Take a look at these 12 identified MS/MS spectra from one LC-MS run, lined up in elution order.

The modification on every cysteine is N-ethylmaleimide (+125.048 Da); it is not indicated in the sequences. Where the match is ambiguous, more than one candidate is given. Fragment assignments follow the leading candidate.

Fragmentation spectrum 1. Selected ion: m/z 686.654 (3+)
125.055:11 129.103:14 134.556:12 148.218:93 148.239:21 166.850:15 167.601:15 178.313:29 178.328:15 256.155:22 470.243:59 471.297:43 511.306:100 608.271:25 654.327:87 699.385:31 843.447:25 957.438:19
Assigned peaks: y5 511.306; y5++ 256.155; y7 699.385; y9 843.447; b4 470.243; b6 654.327; b9 957.438; b13++ 608.271
Candidates, best first:
1. RSPEPSTSN(+0.98)GGGSGSSTPAPAR 0.90
Monoisotopic mass: 2056.9410 Da; Cleavages seen: 6 of 21

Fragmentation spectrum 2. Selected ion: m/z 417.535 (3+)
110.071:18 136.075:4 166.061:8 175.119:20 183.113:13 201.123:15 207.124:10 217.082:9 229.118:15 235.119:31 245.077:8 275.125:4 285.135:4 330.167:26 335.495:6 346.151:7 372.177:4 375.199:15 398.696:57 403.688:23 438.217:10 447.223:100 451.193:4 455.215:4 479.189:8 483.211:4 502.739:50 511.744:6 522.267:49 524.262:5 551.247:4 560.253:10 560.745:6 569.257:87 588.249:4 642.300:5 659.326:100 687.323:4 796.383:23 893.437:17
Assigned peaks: y1 175.119; y3 375.199; y4 522.267; y5 659.326; y5++ 330.167; y6 796.383; y6++ 398.696; y7 893.437; y7++ 447.223; y8++ 511.744; y9++ 569.257; b2 229.118; b4 455.215; y5-NH3 642.300; y7-H2O++ 438.217; y8-H2O++ 502.739; y9-H2O++ 560.253; y9-NH3++ 560.745; a2 201.123; internal PH-CO 207.124; internal DE-CO 217.082; internal PH 235.119; internal DE 245.077; internal HH 275.125; internal HF 285.135; internal PHH 372.177; internal DEPH 479.189; imm. H 110.071
Candidates, best first:
1. LDEPHHFAER 0.99
Monoisotopic mass: 1249.5840 Da; Cleavages seen: 8 of 9

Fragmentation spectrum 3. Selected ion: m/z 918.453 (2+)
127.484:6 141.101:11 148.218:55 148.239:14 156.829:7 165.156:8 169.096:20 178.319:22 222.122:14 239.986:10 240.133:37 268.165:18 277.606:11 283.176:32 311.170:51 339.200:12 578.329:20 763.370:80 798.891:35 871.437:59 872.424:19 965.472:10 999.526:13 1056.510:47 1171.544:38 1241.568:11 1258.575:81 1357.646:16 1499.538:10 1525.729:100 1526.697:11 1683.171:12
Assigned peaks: y7 871.437; y9 1056.510; y10 1171.544; y11 1258.575; y12 1357.646; y14 1525.729; y14++ 763.370; y15++ 798.891; b2 169.096; b3 240.133; b4 311.170; b7 578.329; b11 965.472; b3-H2O 222.122; a2 141.101; a4 283.176; internal PAV 268.165; internal APAV 339.200
Candidates, best first:
1. APAAPAVSN(+0.98)GQPQSQQQR 0.90
Monoisotopic mass: 1834.8922 Da; Cleavages seen: 8 of 17

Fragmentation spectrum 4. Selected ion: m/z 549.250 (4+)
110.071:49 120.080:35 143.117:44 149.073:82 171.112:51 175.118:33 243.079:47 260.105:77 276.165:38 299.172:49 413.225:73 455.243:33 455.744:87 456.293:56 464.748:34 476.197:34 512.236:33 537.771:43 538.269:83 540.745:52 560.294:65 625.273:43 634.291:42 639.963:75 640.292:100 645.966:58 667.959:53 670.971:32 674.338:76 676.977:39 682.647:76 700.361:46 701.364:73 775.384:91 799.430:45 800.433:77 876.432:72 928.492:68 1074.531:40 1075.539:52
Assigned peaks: y1 175.118; y2 276.165; y3 413.225; y4 560.294; y5 674.338; y6 775.384; y7 876.432; y9 1074.531; y9++ 537.771; b2 260.105; b2-NH3 243.079; imm. H 110.071; imm. F 120.080; y9++ isotope 538.269; y9 isotope 1075.539
Candidates, best first:
1. MQQSVH(+15.99)YCPTTTNFHTR at M+2 0.98
Monoisotopic mass: 2190.9575 Da; Cleavages seen: 9 of 16

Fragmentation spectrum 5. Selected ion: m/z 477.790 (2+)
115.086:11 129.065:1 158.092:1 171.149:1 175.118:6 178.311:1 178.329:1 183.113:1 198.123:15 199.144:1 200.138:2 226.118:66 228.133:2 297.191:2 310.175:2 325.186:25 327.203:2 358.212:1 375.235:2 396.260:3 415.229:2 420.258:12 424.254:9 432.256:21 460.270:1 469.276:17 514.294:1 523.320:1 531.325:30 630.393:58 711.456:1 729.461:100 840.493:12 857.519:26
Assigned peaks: y1 175.118; y3 375.235; y4 432.256; y5 531.325; y6 630.393; y7 729.461; y8 857.519; b2 226.118; b3 325.186; b4 424.254; b5 523.320; y1-NH3 158.092; y3-NH3 358.212; y4-NH3 415.229; y5-NH3 514.294; y7-H2O 711.456; y8-NH3 840.493; y8-H2O++ 420.258; a2 198.123; a3 297.191; a4 396.260; prec-NH3++ 469.276; internal VV-CO 171.149; internal VV 199.144; internal QV-CO 200.138; internal QV 228.133; internal QVV 327.203
Candidates, best first:
1. PQVVVGSLR 0.99
Monoisotopic mass: 953.5658 Da; Cleavages seen: 7 of 8

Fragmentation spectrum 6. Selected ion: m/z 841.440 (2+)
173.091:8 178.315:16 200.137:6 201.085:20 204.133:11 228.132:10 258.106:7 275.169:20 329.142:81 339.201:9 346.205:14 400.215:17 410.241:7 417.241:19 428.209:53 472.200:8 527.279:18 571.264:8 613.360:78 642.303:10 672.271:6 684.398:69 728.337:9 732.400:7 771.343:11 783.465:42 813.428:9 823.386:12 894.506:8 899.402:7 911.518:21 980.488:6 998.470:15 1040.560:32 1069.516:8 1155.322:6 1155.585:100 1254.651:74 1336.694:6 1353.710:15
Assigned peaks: y2 204.133; y3 275.169; y4 346.205; y5 417.241; y7 613.360; y8 684.398; y9 783.465; y10 911.518; y11 1040.560; y12 1155.585; y13 1254.651; b2 201.085; b3 329.142; b4 428.209; b5 527.279; b6 642.303; b7 771.343; b8 899.402; b9 998.470; y5-NH3 400.215; y14-NH3 1336.694; a2 173.091; internal QV-CO 200.137; internal QV 228.132; internal Q(+0.98)Q 258.106; internal APVA 339.201; internal VDEQ 472.200
Candidates, best first:
1. AQ(+0.98)QVVDEQVAPVAAAGK 0.98
Monoisotopic mass: 1680.8683 Da; Cleavages seen: 13 of 16

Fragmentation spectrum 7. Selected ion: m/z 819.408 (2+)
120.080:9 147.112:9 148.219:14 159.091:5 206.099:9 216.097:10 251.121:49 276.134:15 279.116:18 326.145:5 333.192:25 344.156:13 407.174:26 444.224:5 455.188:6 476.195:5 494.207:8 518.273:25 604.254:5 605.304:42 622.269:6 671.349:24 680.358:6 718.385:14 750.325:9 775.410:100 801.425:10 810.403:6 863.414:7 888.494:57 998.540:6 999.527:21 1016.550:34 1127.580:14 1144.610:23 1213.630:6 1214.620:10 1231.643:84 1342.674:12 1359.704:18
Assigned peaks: y1 147.112; y2 333.192; y4 518.273; y5 605.304; y6 718.385; y7 775.410; y8 888.494; y9 1016.550; y10 1144.610; y11 1231.643; y12 1359.704; y12++ 680.358; b2 279.116; b3 407.174; b4 494.207; b5 622.269; b6 750.325; b7 863.414; y3-NH3 444.224; y9-H2O 998.540; y9-NH3 999.527; y10-NH3 1127.580; y11-H2O 1213.630; y11-NH3 1214.620; y12-NH3 1342.674; y12-H2O++ 671.349; b4-H2O 476.195; b5-H2O 604.254; a2 251.121; prec-H2O++ 810.403; internal QS 216.097; internal FQ 276.134; internal QSQ-H2O 326.145; internal QSQ 344.156; imm. F 120.080; imm. W 159.091
Candidates, best first:
1. MFQSQQLGLSGQWK 0.99
Monoisotopic mass: 1636.8032 Da; Cleavages seen: 11 of 13

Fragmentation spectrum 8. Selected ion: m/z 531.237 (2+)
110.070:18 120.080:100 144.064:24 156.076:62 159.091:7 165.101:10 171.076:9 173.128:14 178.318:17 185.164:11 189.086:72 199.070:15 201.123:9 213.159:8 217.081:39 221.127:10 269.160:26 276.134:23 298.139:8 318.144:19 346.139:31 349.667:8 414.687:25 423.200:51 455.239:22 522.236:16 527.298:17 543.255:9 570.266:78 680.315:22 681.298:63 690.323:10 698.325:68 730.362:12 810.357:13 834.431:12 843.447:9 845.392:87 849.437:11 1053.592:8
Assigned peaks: y1 156.076; y2 269.160; y3 455.239; y4 570.266; y5 698.325; y5++ 349.667; y6 845.392; y6++ 423.200; b2 217.081; y5-H2O 680.315; y5-NH3 681.298; y6-NH3++ 414.687; b2-H2O 199.070; b3-H2O 346.139; a2 189.086; prec-H2O++ 522.236; internal FQ 276.134; internal QDWL 543.255; imm. H 110.070; imm. F 120.080; imm. W 159.091
Candidates, best first:
1. DTFQDWLH 0.99
Monoisotopic mass: 1060.4614 Da; Cleavages seen: 6 of 7

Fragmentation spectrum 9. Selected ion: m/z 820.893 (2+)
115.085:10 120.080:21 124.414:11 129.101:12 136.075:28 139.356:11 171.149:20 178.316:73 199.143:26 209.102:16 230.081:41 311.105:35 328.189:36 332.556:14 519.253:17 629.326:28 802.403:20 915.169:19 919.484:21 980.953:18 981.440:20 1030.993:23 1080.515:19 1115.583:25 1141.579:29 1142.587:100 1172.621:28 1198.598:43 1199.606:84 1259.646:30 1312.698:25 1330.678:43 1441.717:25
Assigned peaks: y4 519.253; y8 919.484; y10 1115.583; y11 1172.621; y12 1259.646; y13 1330.678; b2 311.105; y1-H2O 129.101; y7-H2O 802.403; imm. Y 136.075
Candidates, best first:
1. YM(+15.99)ASGPVVAMVWEGK 0.90
Monoisotopic mass: 1639.7738 Da; Cleavages seen: 6 of 14

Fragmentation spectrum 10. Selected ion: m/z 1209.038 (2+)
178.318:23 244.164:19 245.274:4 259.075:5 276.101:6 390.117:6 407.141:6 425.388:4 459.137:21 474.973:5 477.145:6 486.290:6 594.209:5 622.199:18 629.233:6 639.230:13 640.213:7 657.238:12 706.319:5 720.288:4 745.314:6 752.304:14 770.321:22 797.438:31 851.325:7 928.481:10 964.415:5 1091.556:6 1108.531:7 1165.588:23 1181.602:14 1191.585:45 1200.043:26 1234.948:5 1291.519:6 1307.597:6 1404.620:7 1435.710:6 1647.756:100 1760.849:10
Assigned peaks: y2 244.164; y4 486.290; y7 797.438; y8 928.481; y9 1091.556; y14 1647.756; y15 1760.849; b2 276.101; b3 407.141; b5 657.238; b6 770.321; b2-NH3 259.075; b3-NH3 390.117; b4-NH3 477.145; b5-H2O 639.230; b5-NH3 640.213; b6-CH4SO 706.319; b6-H2O 752.304; prec-H2O++ 1200.043; internal PDQDTY 720.288
Candidates, best first:
1. QM(+15.99)MSYIPDQDTYMPVDEIPK 0.98
Monoisotopic mass: 2416.0637 Da; Cleavages seen: 9 of 19

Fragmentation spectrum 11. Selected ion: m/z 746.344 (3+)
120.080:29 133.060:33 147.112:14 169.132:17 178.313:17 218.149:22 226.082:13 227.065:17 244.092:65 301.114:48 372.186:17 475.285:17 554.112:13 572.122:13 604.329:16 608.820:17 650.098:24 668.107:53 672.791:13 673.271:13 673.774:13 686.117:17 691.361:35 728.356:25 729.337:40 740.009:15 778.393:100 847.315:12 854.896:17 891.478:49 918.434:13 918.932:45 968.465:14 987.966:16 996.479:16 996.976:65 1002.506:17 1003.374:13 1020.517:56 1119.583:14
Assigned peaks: y1 147.112; y2 218.149; y5 475.285; y6 604.329; y7 691.361; y8 778.393; y9 891.478; y10 1020.517; y11 1119.583; y12++ 608.820; b2 244.092; b3 301.114; b7 847.315; y10-H2O 1002.506; b2-H2O 226.082; b2-NH3 227.065; b9-H2O 1003.374; imm. F 120.080
Candidates, best first:
1. DQGVEFFSSPVELSSEGTVAK, carrying an aluminium ion in place of three protons (+23.958 Da) at an undetermined site 0.90

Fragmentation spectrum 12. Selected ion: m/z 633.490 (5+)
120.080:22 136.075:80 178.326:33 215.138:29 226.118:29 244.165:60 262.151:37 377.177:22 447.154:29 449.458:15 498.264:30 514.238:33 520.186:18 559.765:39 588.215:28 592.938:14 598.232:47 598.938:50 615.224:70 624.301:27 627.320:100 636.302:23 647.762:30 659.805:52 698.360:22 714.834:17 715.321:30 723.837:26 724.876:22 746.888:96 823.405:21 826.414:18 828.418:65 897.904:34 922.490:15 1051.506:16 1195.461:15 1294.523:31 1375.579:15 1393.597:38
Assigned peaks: y2 262.151; y3 377.177; y4 514.238; y5 627.320; y6 698.360; y7 826.414; y9++ 559.765; y11++ 659.805; y12++ 723.837; b5 636.302; b9 1195.461; b10 1294.523; b11 1393.597; y12-H2O++ 714.834; y12-NH3++ 715.321; b11-H2O 1375.579; internal PQ 226.118; imm. F 120.080; imm. Y 136.075
Candidates, best first:
1. FPVYEYNEEVVPQVQAEYEQAIHDSR with an aluminium ion in place of three protons (+23.958 Da) (unlocalised) 0.90

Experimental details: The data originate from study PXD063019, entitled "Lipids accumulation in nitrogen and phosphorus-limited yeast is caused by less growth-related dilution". The study's record names Yarrowia lipolytica and Rhodotorula toruloides. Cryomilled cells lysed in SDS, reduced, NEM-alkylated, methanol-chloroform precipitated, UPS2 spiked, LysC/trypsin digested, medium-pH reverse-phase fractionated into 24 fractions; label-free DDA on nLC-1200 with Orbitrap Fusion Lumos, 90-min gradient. Recorded for this sample: strain: IFO0880; material: cells; method: label-free data-dependent acquisition, Orbitrap Fusion Lumos. Protease used: trypsin. Acquired with HCD fragmentation.